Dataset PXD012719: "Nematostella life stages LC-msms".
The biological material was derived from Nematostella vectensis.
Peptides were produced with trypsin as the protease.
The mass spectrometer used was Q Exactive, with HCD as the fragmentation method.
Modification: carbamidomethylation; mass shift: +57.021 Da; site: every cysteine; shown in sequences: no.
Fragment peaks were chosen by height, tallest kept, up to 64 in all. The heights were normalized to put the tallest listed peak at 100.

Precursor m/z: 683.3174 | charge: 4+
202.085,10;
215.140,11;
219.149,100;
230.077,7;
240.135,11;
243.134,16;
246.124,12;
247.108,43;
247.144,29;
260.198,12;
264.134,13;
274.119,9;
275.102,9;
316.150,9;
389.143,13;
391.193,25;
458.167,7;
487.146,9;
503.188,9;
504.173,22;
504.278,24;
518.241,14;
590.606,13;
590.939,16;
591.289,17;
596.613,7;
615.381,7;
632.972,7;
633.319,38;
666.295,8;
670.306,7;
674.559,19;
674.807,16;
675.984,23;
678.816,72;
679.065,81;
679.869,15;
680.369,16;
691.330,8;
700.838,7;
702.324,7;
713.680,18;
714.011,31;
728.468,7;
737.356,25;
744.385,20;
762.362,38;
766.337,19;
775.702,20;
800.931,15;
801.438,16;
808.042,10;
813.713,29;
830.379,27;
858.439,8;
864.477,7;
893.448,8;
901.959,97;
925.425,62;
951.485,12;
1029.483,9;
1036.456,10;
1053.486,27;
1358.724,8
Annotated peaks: 391.193 y3 +SER, 504.278 y4 +I, 633.319 y5 +E, 762.362 y6 +E, 925.425 y7 +Y, 1053.486 y8 +Q, 591.289 y9^2 +K, 691.330 y11^2 +AE, 632.972 y15^3, 675.984 y16^3 +E, 713.680 y17^3 +L, 737.356 y18^3 +A, 775.702 y19^3 +D, 813.713 y20^3 +N, 1036.456 y8-NH3, 518.241 y8-H2O^2, 274.119 b2-H2O, 275.102 b2-NH3, 389.143 b3-NH3, 503.188 b4-H2O, 504.173 b4-NH3, 666.295 b11-H2O^2, 766.337 b13-H2O^2, 830.379 b14-H2O^2, 264.134 a2, 678.816 prec-H2O^4, 679.065 prec-NH3^4, 215.140 internal LE-CO, 230.077 internal ND, 243.134 internal LE, 714.011 y17^3 M+1
Proposed peptides:
1. QYNDALERTEEAEKQYEEISER (near certain, 99%)
Calculated mass: 2729.2416 Da | Explained intensity: 55% | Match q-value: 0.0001 | Protein match: Tropomyosin (NEMVEDRAFT_v1g237239, Q6S5G5) | Location: 105-126 | Species: Nematostella vectensis | Measured neutral mass: 2729.240 Da